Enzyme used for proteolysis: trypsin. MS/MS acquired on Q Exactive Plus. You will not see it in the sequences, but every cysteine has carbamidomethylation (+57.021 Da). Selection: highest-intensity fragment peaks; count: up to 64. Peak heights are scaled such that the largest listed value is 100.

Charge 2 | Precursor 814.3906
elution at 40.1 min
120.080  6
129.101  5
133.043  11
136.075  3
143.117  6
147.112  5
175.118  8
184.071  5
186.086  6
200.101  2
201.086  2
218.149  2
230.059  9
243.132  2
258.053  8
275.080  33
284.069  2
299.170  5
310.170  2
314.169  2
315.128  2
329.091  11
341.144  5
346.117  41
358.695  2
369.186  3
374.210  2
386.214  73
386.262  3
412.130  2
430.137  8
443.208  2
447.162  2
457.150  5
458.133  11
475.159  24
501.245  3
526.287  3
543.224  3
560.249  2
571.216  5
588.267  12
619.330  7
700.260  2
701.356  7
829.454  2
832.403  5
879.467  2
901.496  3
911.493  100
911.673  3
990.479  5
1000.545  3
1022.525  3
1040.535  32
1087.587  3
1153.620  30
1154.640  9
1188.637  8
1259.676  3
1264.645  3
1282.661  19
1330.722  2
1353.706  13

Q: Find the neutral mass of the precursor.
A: Computed: 1626.767 Da. Method: (m/z − 1.00728) × 2.

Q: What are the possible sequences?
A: CNAELEPLLSDPNR (99%)

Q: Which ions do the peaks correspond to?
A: 175.118 [y1 +R] | 386.214 [y3 +PN] | 501.245 [y4 +D] | 588.267 [y5 +S] | 701.356 [y6 +L] | 911.493 [y8 +PL] | 1040.535 [y9 +E] | 1153.620 [y10 +L] | 1282.661 [y11 +E] | 1353.706 [y12 +A] | 275.080 [b2 +CN] | 346.117 [b3 +A] | 475.159 [b4 +E] | 369.186 [y3-17] | 1022.525 [y9-18] | 1264.645 [y11-18] | 258.053 [b2-17] | 329.091 [b3-17] | 457.150 [b4-18] | 458.133 [b4-17] | 571.216 [b5-17] | 700.260 [b6-17] | 133.043 [a1] | 447.162 [a4] | 186.086 [int NA] | 201.086 [int AE] | 243.132 [int EL] | 314.169 [int AEL] | 315.128 [int NAE] | 526.287 [int PLLSD]
Likely interfering peptide: GIQAATSHLLGTNFAK [z=2] - 147.112 [y1] | 218.149 [y2] | 299.170 [b3] | 879.467 [b9] | 1087.587 [y10] | 1188.637 [y11] | 1259.676 [y12]